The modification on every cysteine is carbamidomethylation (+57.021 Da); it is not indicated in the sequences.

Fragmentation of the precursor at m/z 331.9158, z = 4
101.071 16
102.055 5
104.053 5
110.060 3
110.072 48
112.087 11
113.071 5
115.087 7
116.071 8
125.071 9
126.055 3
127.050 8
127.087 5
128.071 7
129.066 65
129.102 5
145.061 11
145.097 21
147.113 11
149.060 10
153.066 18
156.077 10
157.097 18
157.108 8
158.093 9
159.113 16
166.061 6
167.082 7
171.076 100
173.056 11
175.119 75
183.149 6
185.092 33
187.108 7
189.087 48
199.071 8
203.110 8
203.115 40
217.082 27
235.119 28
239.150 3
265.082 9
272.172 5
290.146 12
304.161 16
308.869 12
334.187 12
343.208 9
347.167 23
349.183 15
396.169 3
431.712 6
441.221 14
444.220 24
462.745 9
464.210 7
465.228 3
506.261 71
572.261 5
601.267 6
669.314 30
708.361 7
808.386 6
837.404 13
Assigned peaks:
175.119: y1+
304.161: y2+
441.221: y3+
572.261: y4+
669.314: y5+
462.745: y7++
506.261: y8++
217.082: b2+
157.108: y1-H2O+
158.093: y1-NH3+
808.386: y6-NH3+
199.071: b2-H2O+
189.087: a2+
343.208: int. SVR
102.055: imm. E
104.053: imm. M
110.072: imm. H
112.087: imm. R-NH3
Peptide candidates:
1. TDPSVRPMHER, probability 99%
Molecular formula: C54H89N19O18S | Share of listed intensity explained: 38% | Cleavages seen: 8 of 10 | Source protein: OCIA domain-containing protein 1 (OCIAD1, Q9NX40)

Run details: In terms of species, the sample is from Homo sapiens. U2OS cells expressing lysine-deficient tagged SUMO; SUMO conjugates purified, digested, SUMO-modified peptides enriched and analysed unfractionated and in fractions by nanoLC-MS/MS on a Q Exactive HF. The sample: strain: U2OS; material: cells; method: Q Exactive HF; fraction: F1. Proteolysis was carried out with trypsin. Fragmentation type: HCD.